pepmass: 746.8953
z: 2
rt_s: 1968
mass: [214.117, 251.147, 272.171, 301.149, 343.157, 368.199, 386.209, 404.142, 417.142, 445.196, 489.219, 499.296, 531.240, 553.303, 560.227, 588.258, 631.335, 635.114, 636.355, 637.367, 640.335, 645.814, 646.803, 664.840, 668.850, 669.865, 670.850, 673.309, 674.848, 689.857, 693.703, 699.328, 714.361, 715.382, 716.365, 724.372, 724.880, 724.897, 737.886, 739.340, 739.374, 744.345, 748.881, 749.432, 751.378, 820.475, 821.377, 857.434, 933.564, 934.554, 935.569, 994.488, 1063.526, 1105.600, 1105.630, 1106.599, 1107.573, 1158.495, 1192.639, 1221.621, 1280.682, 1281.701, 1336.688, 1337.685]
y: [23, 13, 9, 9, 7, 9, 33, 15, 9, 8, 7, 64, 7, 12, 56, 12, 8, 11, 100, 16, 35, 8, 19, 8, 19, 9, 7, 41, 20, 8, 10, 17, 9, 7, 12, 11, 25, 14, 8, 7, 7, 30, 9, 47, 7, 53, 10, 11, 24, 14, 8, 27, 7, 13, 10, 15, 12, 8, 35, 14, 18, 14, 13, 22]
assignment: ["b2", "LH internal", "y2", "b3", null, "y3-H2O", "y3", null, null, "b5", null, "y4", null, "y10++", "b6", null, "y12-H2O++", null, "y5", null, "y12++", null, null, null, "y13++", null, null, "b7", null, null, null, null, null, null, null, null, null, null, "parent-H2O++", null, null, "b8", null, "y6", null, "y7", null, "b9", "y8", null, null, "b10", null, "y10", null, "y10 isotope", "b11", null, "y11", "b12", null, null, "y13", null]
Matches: {"[+57.0215]-VGSSGDIALHINPR": "90%"}
PTMs: carbamidomethylation on the N-terminus
Precursor error: -2.2 ppm
Share of listed intensity explained: 64%
Cleavages seen: 12 of 13
Source protein: Galectin-4 (LGALS4, P56470)
Position in protein: 227-240

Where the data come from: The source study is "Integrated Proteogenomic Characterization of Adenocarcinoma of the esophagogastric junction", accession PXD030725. Species sampled: Homo sapiens. The sample: material: esophagogastric junction tissue. Protein digestion was performed with trypsin. Instrument of acquisition: autoflex.